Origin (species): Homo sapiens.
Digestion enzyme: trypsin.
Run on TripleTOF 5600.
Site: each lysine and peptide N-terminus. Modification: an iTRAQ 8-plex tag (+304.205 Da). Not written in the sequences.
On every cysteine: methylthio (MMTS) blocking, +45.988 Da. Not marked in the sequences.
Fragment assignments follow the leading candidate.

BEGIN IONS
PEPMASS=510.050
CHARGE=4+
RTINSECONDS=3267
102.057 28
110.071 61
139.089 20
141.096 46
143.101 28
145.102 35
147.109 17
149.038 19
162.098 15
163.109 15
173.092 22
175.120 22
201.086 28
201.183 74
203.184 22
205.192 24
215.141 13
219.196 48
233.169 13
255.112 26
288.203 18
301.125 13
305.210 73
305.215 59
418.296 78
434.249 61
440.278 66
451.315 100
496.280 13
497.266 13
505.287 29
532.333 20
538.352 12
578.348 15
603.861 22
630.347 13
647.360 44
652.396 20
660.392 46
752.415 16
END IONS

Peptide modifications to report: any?
No, none.

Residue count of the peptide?
It has 12 residues.

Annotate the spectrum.
m/z 451.32: y1
m/z 603.86: y7^2
m/z 660.39: y8^2
m/z 418.30: b1
m/z 532.33: b2
m/z 647.36: b3
m/z 630.35: b3-NH3
m/z 305.21: tag ion

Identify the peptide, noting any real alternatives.
LNDALDRLEELK
Probability correct: 99%

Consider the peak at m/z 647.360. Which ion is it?
m/z 647.360 corresponds to b3, i.e. the first 3 residues (LND), charge 1+.